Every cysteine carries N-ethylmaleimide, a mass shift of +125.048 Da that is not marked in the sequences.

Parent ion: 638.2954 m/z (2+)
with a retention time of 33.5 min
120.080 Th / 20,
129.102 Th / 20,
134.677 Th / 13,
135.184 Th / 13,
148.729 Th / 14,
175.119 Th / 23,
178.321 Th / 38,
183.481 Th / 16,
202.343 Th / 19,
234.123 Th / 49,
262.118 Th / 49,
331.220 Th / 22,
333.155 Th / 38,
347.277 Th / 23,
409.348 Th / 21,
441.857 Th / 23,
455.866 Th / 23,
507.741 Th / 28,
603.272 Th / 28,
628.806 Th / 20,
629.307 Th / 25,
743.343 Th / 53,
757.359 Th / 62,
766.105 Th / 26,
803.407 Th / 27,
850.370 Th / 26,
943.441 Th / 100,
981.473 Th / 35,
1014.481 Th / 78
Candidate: NFAWGSEHATR
How sure: high, 85%
Formula: C56H78N18O17; Monoisotopic mass: 1274.5792 Da; Precursor mass error: -2.3 ppm; Bond coverage: 4 of 10; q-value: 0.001; Termini: one end was not made by the enzyme; Order not shown by the fragments: N1-F2, G5-T10
Labelled peaks: 943.441 -> y8, 1014.481 -> y9, 757.359 -> y7, 262.118 -> b2, 234.123 -> a2, 333.155 -> b3, 507.741 -> y9++, 175.119 -> y1, 120.080 -> immonium F

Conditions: The study covers Yarrowia lipolytica and Rhodotorula toruloides. Sample conditions: strain: IFO0880; material: cells; method: label-free data-dependent acquisition, Orbitrap Fusion Lumos. The protease here was trypsin. The fragments were produced by HCD.